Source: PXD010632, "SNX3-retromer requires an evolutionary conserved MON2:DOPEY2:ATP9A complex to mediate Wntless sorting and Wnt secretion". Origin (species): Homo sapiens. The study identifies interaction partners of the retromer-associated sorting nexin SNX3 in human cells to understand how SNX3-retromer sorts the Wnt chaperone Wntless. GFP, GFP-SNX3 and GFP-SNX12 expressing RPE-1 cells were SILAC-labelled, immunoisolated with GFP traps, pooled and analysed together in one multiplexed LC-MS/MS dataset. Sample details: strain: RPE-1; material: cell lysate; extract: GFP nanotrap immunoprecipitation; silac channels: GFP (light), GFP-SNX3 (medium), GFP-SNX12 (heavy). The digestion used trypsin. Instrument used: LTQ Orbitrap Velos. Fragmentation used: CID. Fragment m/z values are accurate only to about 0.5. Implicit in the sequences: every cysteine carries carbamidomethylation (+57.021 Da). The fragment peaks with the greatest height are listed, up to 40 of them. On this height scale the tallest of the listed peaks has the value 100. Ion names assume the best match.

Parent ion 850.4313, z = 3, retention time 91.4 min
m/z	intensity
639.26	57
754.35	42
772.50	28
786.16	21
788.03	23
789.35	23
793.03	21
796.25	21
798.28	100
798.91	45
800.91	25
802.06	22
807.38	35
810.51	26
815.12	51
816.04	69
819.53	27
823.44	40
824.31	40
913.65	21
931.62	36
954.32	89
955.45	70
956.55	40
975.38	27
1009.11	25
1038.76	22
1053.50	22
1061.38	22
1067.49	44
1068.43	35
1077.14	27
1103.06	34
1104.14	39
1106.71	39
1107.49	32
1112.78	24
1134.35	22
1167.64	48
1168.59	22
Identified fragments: y(5) = 639.26, y(6) = 754.35, b(13)-H2O²⁺ = 789.35, b(13)²⁺ = 798.28, y(15)²⁺ = 931.62, y(8) = 954.32, y(17)²⁺ = 1053.50, b(9) = 1061.38, y(9) = 1067.49, y(9) M+1 = 1068.43, b(18)²⁺ = 1077.14, y(18)²⁺ = 1103.06, b(19)²⁺ = 1134.35, y(19)²⁺ = 1167.64
Best hit: SQEVEDK(+8.01)TK(+8.01)EYELLSDELNQK(+8.01)
How sure: 99%
PTMs: a heavy SILAC label on K7, a heavy SILAC label on K9 and a heavy SILAC label on K21
Molecular formula: C89[13C]18H173N21[15N]6O43
Calculated monoisotopic mass: 2548.2607 Da
Precursor mass error: +4.5 ppm
Bonds covered: 11 of 20
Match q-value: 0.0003
Protein match: Kinesin-1 heavy chain (KIF5B, P33176)
Location: 506-526
Observed mass: 2548.272 Da
Stretches of unproven order: S1-Q2, E5-D6, K7-K9, E10-E12, L14-S15, E17-L18, Q20-K21